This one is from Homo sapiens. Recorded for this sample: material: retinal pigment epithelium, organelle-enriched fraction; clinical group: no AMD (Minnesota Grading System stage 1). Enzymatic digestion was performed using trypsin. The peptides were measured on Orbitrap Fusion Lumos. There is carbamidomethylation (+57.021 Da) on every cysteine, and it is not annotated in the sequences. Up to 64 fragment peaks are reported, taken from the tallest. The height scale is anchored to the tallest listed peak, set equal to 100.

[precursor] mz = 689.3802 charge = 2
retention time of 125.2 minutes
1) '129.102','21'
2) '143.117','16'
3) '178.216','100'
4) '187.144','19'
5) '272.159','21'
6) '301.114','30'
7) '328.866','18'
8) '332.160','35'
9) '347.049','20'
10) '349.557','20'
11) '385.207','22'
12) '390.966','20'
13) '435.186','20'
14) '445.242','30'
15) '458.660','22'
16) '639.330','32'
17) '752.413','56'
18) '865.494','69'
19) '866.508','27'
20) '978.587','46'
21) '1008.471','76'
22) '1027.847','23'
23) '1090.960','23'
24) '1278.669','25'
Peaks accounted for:
  639.330 y5
  752.413 y6
  865.494 y7
  978.587 y8
  1278.669 y11
  301.114 internal DGQ
Peptide: VDGQLLLMAVYR
Chance of being right: 90%
Modified residues: none; Elemental formula: C62H104N16O17S; Precursor mass error: -2.0 ppm; Intensity explained: 33%; Bond coverage: 5 of 11; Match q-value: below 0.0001; From protein: Secreted frizzled-related protein 5 (SFRP5, Q5T4F7); Protein's organism: Homo sapiens